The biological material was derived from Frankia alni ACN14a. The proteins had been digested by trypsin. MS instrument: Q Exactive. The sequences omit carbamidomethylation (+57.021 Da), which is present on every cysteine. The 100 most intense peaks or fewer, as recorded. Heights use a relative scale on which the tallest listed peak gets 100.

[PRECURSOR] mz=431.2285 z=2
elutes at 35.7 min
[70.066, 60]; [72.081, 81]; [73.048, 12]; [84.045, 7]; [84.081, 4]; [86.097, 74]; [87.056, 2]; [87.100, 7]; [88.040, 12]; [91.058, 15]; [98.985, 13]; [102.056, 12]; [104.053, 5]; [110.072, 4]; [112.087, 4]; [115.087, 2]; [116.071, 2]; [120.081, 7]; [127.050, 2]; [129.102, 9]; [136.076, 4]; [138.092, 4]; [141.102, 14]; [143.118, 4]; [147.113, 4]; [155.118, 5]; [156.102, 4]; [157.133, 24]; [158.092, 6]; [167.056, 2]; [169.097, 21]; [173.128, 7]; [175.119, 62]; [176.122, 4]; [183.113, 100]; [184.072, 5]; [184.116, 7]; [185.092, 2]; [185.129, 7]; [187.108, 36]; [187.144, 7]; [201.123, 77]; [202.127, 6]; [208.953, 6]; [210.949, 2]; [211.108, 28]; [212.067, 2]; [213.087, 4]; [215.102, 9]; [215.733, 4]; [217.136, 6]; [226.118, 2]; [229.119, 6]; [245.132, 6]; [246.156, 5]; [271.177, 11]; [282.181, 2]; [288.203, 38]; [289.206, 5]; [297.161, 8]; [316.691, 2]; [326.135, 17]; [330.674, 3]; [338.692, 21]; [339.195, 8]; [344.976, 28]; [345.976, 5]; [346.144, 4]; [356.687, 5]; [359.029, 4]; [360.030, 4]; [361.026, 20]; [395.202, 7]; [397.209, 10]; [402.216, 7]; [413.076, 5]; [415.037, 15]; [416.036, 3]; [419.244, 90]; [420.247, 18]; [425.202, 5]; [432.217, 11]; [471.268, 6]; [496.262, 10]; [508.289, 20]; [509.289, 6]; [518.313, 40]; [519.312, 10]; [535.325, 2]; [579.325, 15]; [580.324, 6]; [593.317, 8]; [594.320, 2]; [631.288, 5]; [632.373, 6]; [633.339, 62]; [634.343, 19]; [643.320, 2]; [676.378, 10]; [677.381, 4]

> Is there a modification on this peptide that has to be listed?
No, nothing to report.

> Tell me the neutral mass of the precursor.
That works out to 860.442 Da: (m/z − 1.00728) × 2.

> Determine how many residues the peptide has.
7 residues long.

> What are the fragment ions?
* 175.119 = y1
* 288.203 = y2
* 419.244 = y3
* 518.313 = y4
* 633.339 = y5
* 229.119 = b2
* 158.092 = y1-NH3
* 271.177 = y2-NH3
* 402.216 = y3-NH3
* 211.108 = b2-H2O
* 326.135 = b3-H2O
* 425.202 = b4-H2O
* 102.056 = a1
* 201.123 = a2
* 187.108 = int VD-CO
* 215.102 = int VD
* 217.136 = int ML-CO
* 245.132 = int ML
* 346.144 = int DVM
* 72.081 = imm V
* 84.045 = imm E-H2O
* 86.097 = imm L/I
* 88.040 = imm D
* 104.053 = imm M
* 112.087 = imm R-NH3
* 87.100 = imm L/I 13C
* 176.122 = y1 13C
* 202.127 = a2 13C
* 289.206 = y2 13C
* 420.247 = y3 13C
* 519.312 = y4 13C
* 634.343 = y5 13C

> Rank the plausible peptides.
- EVDVMLR | confident, 99%

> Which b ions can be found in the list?
b2.

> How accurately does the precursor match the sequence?
Expected m/z 431.2286; deviation -0.2 ppm.

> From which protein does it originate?
Haloacid dehalogenase (FRAAL6699, Q0RB66), residues 135 to 141.

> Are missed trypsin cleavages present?
None present.